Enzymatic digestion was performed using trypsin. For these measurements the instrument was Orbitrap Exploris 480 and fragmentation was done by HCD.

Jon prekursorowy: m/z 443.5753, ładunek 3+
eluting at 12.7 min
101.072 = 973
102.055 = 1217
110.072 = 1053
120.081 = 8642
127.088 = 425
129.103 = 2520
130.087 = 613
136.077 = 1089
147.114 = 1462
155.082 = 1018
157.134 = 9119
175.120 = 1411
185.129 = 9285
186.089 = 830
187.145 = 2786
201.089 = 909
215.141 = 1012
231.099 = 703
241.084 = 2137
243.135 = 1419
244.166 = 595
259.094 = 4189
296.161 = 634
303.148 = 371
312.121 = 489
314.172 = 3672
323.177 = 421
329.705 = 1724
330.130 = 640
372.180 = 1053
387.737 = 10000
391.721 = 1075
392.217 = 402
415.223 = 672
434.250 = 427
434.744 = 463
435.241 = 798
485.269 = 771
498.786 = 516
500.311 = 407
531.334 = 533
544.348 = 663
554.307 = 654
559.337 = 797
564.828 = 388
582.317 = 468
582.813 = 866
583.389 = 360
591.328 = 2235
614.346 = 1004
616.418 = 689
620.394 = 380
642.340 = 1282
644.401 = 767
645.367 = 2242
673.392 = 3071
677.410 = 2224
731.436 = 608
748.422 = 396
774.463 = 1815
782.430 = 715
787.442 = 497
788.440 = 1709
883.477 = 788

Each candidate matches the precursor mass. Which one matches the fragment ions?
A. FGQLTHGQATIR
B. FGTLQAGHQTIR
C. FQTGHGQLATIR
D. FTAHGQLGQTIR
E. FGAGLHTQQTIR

The answer is A. The b and y ion matches total 7 for A, 4 for B, 2 for C, 2 for D and 5 for E.

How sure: 99%
Peak identities: imm. F = 120.081 | y6 = 645.367 | y11^2 = 591.328 | y1 = 175.120 | y7^2 = 391.721 | imm. H = 110.072 | imm. Q = 101.072 | y11-17^2 = 582.813 | y8 = 883.477 | y7 = 782.430 | y10-17^2 = 554.307 | y9^2 = 498.786 | y11-18^2 = 582.317